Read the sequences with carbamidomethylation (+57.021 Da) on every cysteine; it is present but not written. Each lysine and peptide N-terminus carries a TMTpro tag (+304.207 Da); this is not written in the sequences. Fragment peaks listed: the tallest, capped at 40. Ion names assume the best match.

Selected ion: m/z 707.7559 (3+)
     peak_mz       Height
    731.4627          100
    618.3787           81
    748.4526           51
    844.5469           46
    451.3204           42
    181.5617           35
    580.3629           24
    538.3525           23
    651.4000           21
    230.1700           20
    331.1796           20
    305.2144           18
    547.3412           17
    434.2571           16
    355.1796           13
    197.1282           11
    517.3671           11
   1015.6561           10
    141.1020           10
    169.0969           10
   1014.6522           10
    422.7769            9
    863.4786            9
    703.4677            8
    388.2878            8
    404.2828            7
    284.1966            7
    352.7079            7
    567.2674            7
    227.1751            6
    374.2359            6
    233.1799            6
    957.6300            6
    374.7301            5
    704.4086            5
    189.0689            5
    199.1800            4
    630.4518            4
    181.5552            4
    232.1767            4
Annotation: y1 451.3204, y2 580.3629, y3 651.4000, y4 748.4526, y4^2 374.7301, y5 863.4786, b1 434.2571, b2 547.3412, b3 618.3787, b4 731.4627, b5 844.5469, b6 957.6300, b7 1014.6522, a4 703.4677, int(PA-CO) 141.1020, int(PA) 169.0969, int(GM) 189.0689, int(IL-CO) 199.1800, int(IL) 227.1751, int(LLG) 284.1966, tag ion 305.2144, b7+i 1015.6561
Interpretation: ELAILLGMLDPAEK
Match confidence: 99%
PTMs: only the fixed ones | Backbone bonds with an ion: 12 of 13 | Protein match: Peroxiredoxin-6 (PRDX6, P30041) | Species: Homo sapiens | Order not fixed by the main ion series: M8-L9

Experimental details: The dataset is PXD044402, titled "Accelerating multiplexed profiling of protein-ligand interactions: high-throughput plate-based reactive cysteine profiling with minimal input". Sample origin: Homo sapiens. Enzyme used for proteolysis: trypsin. These are HCD spectra acquired on Orbitrap Eclipse.